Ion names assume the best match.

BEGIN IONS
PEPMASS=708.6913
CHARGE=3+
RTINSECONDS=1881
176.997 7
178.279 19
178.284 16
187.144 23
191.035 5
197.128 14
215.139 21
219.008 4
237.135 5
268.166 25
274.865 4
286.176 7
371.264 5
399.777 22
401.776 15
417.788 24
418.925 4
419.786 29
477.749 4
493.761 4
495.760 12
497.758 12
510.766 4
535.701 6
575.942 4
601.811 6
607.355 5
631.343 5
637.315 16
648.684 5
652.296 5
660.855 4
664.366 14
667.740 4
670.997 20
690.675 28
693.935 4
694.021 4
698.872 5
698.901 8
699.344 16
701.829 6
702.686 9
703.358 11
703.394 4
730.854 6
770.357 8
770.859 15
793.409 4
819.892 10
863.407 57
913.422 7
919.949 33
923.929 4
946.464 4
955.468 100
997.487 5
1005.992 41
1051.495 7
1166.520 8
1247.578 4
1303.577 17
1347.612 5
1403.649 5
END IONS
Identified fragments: 955.468 -> y17++; 863.407 -> y15++; 1005.992 -> y18++; 919.949 -> y16++; 268.166 -> b3-H2O; 187.144 -> a2; 215.139 -> b2; 670.997 -> y18+++; 1303.577 -> y11; 637.315 -> y17+++; 197.128 -> b2-H2O; 664.366 -> y6; 819.892 -> y14++; 702.686 -> precursor-H2O+++; 770.357 -> y13++; 1166.520 -> y10; 1051.495 -> y9; 286.176 -> b3; 701.829 -> y12++; 730.854 -> b13++; 601.811 -> b11++; 652.296 -> y11++; 997.487 -> y18-NH3++; 237.135 -> VH internal; 946.464 -> y17-H2O++; 793.409 -> y7
Candidate sequences: {"ITALSVHVHDEEEPFTTAK": 0.99}
Modifications: none; Calculated monoisotopic mass: 2123.0535 Da; Precursor error: -0.7 ppm; Explained intensity: 57%; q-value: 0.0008; Protein: Uncharacterized protein YvlB (yvlB, O34628); Residues: 40-58; Neutral mass: 2123.052 Da; Order not fixed by the main ion series: P14-K19

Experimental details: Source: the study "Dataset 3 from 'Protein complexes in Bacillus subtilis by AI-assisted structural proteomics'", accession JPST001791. Source organism: Bacillus subtilis subsp. subtilis str. 168. Experimental condition: strain: 168; material: cells, soluble proteome; treatment: in-cell crosslinking with DSSO; extract: crosslinked peptides enriched by cation exchange and size exclusion chromatography. Proteolysis: trypsin. MS used: Orbitrap Fusion Lumos.